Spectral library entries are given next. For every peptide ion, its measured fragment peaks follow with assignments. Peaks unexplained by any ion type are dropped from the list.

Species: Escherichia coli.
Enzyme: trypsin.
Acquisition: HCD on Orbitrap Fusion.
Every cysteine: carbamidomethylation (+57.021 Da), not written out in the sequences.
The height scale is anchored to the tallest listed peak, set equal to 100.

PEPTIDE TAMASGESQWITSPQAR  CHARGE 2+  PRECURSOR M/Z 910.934
173.092, 43 [b2]
175.118, 19 [y1]
203.085, 11 [AM internal]
226.119, 9 [PQ internal]
246.156, 11 [y2]
274.121, 14 [AMA internal]
286.121, 13 [b3-H2O]
286.140, 12 [TSP internal]
304.132, 45 [b3]
357.158, 11 [b4-H2O]
375.169, 18 [b4]
471.266, 92 [y4]
558.299, 58 [y5]
630.255, 11 [b7-H2O]
659.347, 100 [y6]
772.430, 59 [y7]
958.508, 51 [y8]
1086.567, 19 [y9]
1173.601, 45 [y10]
1174.605, 50 [y10 13C]
1302.642, 14 [y11]
1303.636, 15 [y11 13C]
1304.640, 15 [y11 13C2]
1359.663, 23 [y12]
1360.665, 30 [y12 13C]
1361.669, 33 [y12 13C2]
1446.694, 37 [y13]
Match confidence: 0.99

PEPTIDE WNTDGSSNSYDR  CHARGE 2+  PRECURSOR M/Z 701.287
136.076, 3 [imm. Y]
159.091, 100 [imm. W]
175.119, 32 [y1]
216.098, 5 [NT internal]
217.082, 3 [TD internal]
256.093, 4 [TDG-H2O internal]
273.119, 3 [y2-NH3]
273.135, 3 [a2]
274.102, 3 [TDG internal]
284.103, 67 [b2-NH3]
290.146, 7 [y2]
301.129, 31 [b2]
385.151, 7 [b3-NH3]
402.177, 5 [b3]
453.208, 8 [y3]
500.177, 8 [b4-NH3]
540.240, 12 [y4]
557.200, 3 [b5-NH3]
599.739, 4 [y11-NH3^2+]
654.283, 12 [y5]
692.779, 4 [precursor-NH3^2+]
693.279, 5 [precursor-NH3^2+ 13C]
741.315, 21 [y6]
828.346, 13 [y7]
868.348, 4 [y8-NH3]
885.368, 54 [y8]
982.379, 3 [y9-H2O]
1000.393, 33 [y9]
1083.430, 5 [y10-H2O]
1101.440, 49 [y10]
1197.471, 3 [y11-H2O]
1198.461, 8 [y11-NH3]
1215.482, 18 [y11]
Match confidence: 0.99

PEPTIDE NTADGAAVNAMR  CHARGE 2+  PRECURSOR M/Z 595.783
129.066, 6 [GA internal]
143.081, 17 [AA internal]
145.097, 8 [TA-CO internal]
173.092, 9 [TA internal]
175.119, 17 [y1]
188.103, 65 [a2]
198.087, 20 [b2-H2O]
199.071, 8 [b2-NH3]
216.098, 100 [b2]
269.124, 17 [b3-H2O]
270.108, 10 [b3-NH3]
287.135, 13 [b3]
402.162, 8 [b4]
491.239, 26 [y4]
590.307, 28 [y5]
661.344, 51 [y6]
732.380, 15 [y7]
789.401, 55 [y8]
904.428, 72 [y9]
975.464, 62 [y10]
Match confidence: 0.99

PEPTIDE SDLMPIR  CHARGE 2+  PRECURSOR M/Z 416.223
104.053, 10 [imm. M]
175.071, 21 [a2]
175.119, 71 [y1]
203.066, 29 [b2]
288.203, 8 [y2]
316.150, 27 [b3]
368.229, 12 [y3-NH3]
385.255, 100 [y3]
516.296, 42 [y4]
629.379, 34 [y5]
727.383, 9 [y6-NH3]
Match confidence: 0.99

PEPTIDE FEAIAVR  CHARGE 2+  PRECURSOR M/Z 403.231
102.055, 9 [imm. E]
120.081, 100 [imm. F]
158.092, 20 [y1-NH3]
175.119, 89 [y1]
249.123, 44 [a2]
277.118, 19 [b2]
345.224, 12 [y3]
458.308, 10 [y4]
529.345, 54 [y5]
658.387, 15 [y6]
Match confidence: 0.99